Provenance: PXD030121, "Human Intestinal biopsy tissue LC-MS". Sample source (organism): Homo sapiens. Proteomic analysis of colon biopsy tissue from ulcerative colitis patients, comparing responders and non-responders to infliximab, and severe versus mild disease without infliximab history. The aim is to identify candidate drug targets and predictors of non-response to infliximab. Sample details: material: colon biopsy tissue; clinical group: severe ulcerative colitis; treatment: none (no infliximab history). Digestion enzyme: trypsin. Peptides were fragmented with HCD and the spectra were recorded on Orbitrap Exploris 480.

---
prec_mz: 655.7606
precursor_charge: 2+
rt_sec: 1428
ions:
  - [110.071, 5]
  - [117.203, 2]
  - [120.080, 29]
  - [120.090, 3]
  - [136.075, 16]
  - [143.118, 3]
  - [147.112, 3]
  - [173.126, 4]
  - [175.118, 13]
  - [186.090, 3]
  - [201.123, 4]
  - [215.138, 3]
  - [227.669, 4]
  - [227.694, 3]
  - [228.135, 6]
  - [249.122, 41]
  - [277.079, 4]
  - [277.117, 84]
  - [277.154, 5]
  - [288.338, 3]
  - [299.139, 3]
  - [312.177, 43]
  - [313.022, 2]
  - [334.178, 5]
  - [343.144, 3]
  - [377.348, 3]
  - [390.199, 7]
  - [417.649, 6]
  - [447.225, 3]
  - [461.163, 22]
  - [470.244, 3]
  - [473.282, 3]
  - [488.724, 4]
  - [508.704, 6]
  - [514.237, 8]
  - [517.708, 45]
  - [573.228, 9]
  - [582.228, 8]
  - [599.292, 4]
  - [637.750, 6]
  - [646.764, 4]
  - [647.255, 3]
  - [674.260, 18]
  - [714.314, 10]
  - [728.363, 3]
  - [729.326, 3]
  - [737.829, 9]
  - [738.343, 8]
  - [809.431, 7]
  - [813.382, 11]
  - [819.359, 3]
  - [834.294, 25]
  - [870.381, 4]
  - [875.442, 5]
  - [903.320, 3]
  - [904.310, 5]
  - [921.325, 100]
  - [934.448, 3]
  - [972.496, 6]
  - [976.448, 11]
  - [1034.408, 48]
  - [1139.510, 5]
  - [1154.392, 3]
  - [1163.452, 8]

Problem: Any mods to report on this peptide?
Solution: Modified: yes (carbamidomethylation on C5 and carbamidomethylation on C6).

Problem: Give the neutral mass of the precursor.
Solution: The expression (m/z − 1.00728) × 2 evaluates to 1309.507 Da.

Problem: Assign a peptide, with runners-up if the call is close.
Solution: FEISC[+57.0215]C[+57.0215]SDHR, near certain, 99%

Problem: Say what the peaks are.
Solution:
110.071: H immonium
120.080: F immonium
173.126: int IS-28
175.118: y1
201.123: int IS
249.122: a2
277.117: b2
312.177: y2
390.199: b3
417.649: y6^2
461.163: y7^2
508.704: y8-18^2
514.237: y4
517.708: y8^2
573.228: y9-18^2
582.228: y9^2
646.764: p-18^2
647.255: p-17^2
674.260: y5
834.294: y6
903.320: y7-18
921.325: y7
1034.408: y8
1163.452: y9

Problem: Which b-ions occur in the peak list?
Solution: b2 and b3.